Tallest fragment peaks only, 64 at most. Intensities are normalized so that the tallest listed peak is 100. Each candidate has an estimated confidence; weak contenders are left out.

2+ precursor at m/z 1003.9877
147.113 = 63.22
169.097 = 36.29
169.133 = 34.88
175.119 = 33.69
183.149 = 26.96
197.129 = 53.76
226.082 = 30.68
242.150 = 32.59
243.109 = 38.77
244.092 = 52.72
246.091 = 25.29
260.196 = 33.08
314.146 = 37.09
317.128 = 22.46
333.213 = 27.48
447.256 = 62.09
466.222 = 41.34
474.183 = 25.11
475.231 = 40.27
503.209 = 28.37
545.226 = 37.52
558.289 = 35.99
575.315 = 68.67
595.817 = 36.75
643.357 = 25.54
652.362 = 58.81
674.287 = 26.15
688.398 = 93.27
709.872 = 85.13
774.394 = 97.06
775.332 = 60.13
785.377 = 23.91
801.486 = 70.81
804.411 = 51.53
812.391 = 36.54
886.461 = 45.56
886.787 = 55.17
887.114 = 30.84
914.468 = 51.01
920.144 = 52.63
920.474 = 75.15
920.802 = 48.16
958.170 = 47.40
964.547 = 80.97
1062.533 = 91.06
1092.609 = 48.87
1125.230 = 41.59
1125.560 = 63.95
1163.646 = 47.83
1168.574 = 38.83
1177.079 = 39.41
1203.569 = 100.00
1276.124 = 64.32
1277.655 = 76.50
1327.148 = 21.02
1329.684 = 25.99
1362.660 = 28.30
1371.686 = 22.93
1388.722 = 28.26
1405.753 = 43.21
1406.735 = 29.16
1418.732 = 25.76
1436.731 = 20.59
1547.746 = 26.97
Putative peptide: YRYTLDDLYPMMNALK
Est. probability: 90%
Lower-ranked matches: none close
Formula: C91H139N21O26S2
Mass error: -1.6 ppm
Bonds covered: 4 of 15
From protein: Lysine-specific demethylase 5B (Kdm5b, Q80Y84)
Position in protein: 734-749
Protein's organism: Mus musculus
Residues the ladder does not order: Y1-D6, D7-Y9, P10-A14
Peaks accounted for: y1 = 147.113, y2 = 260.196, y7 = 804.411, b6 = 812.391, b9 = 1203.569

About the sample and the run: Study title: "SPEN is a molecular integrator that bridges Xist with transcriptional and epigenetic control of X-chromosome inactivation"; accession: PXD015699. The material is from Mus musculus. Conditions of this sample: material: nuclear extract; extract: GFP-trap immunoprecipitate. Proteins were cut into peptides with trypsin. Note that the data were acquired on Q Exactive HF-X with HCD fragmentation.